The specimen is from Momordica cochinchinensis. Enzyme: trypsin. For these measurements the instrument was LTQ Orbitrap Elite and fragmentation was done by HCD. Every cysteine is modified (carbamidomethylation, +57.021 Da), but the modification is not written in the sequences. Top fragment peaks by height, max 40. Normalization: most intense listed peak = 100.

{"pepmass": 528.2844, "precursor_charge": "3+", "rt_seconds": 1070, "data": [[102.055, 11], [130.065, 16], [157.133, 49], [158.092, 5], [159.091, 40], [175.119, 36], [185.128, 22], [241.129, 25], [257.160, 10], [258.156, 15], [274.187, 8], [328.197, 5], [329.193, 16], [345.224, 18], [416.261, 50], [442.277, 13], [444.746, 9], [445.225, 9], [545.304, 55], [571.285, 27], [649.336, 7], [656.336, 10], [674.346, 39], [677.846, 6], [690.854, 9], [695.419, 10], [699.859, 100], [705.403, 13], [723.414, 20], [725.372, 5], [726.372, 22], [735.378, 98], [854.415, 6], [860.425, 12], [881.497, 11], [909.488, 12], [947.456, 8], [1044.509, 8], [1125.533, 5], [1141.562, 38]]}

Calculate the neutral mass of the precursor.
By the relation M = (m/z − 1.00728) × 3, M is 1581.831 Da.

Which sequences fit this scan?
1. LATRPPSWEEAAVR (0.99)

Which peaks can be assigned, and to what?
102.055 -> imm E; 157.133 -> a2; 158.092 -> y1-NH3; 159.091 -> imm W; 175.119 -> y1; 185.128 -> b2; 257.160 -> y2-NH3; 258.156 -> TR internal; 274.187 -> y2; 328.197 -> y3-NH3; 329.193 -> ATR internal; 345.224 -> y3; 416.261 -> y4; 442.277 -> b4; 545.304 -> y5; 571.285 -> y10²⁺; 649.336 -> y11²⁺; 656.336 -> y6-H2O; 674.346 -> y6; 690.854 -> y12-H2O²⁺; 695.419 -> a7; 699.859 -> y12²⁺; 705.403 -> b7-H2O; 723.414 -> b7; 726.372 -> y13-H2O²⁺; 735.378 -> y13²⁺; 860.425 -> y7; 881.497 -> a8; 909.488 -> b8; 947.456 -> y8; 1044.509 -> y9; 1141.562 -> y10

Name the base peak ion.
The peak at m/z 699.859 is the ion y12²⁺, which here means the last 12 residues (TRPPSWEEAAVR), charge 2+.

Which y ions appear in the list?
y1, y2, y3, y4, y5, y6, y7, y8, y9, y10, y11, y12 and y13.

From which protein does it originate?
allantoinase (LOC111010798, A0A6J1CH40, Momordica charantia), residues 253 to 266.